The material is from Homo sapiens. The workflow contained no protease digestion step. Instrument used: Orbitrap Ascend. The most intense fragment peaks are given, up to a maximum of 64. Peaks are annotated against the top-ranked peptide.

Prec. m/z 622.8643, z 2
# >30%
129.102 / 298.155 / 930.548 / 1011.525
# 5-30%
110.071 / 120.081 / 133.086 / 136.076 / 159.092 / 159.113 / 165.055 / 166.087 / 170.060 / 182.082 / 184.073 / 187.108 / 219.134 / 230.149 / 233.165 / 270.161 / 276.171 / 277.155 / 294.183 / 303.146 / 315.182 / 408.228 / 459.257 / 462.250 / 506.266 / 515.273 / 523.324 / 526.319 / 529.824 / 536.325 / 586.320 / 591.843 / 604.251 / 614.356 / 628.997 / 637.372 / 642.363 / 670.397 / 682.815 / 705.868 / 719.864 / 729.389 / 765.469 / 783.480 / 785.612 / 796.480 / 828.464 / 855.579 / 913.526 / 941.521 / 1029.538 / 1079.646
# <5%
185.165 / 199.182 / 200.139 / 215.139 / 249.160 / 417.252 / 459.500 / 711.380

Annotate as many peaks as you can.
y1	166.087
y2	294.183
y4	523.324
y5	670.397
y6	783.480
y7	930.548
y8++	529.824
b2	315.182
b3	462.250
b8	1079.646
y2-H2O	276.171
y2-NH3	277.155
y6-H2O	765.469
y7-NH3	913.526
b2-NH3	298.155
precursor-NH3++	614.356
internal-KT	230.149
internal-FLF	408.228
internal-KFLF	536.325
Imm-F	120.081
Imm-W	159.092

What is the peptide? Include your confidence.
WKFLFKTKF
Posterior probability: 99%

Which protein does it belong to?
Nitric oxide synthase, inducible (NOS2, P35228), residues 5 to 13.

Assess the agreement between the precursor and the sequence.
Calc. m/z 622.8632, error +1.8 ppm.